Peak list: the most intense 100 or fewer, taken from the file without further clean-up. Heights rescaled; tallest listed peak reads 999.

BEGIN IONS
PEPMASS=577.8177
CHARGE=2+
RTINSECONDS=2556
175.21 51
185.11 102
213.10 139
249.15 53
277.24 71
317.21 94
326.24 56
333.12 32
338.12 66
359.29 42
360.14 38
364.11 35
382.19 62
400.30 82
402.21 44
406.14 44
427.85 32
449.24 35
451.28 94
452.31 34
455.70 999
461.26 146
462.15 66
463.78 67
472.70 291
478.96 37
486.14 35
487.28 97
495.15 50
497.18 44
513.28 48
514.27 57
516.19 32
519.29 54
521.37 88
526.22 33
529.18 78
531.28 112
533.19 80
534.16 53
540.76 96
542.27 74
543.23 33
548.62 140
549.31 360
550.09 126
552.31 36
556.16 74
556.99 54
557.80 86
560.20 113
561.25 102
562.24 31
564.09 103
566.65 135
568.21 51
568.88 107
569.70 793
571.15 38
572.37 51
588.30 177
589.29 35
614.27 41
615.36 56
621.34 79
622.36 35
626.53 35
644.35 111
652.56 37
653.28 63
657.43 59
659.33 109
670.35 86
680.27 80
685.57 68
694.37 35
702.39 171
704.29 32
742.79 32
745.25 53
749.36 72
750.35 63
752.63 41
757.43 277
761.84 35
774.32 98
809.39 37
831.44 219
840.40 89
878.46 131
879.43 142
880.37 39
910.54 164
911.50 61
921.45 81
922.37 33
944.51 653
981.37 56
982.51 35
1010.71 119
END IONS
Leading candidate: LYEQGLIYR, strong
Mods: none
Error: +6.7 ppm
Backbone bonds with an ion: 7 of 8
Observed mass: 1153.621 Da
Order taken from the database: G5-L6
Assignments: y1 +R (175.21); y2 +Y (338.12); y3 +I (451.28); y5 +GL (621.34); y6 +Q (749.36); y7 +E (878.46); y8 2+ +Y (521.37); b2 +LY (277.24); b3 +E (406.14); b6 +QGL (704.29); b4-H2O (516.19); a2 (249.15); p-H2O 2+ (568.88); p-NH3 2+ (569.70); y3 isotope (452.31); y5 isotope (622.36)

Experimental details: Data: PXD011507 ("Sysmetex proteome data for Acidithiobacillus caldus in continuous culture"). Origin (species): Acidithiobacillus caldus. Sample details: strain: DSM 8584; genome: GCF_000175575.2; setting: axenic continuous culture, 38 °C; medium: Mackintosh basal salt medium with 5 mM potassium tetrathionate, pH 2.0. The proteins underwent trypsin digestion. Measured on LTQ Orbitrap Elite (CID). Expect fragment mass errors of up to 0.5 m/z.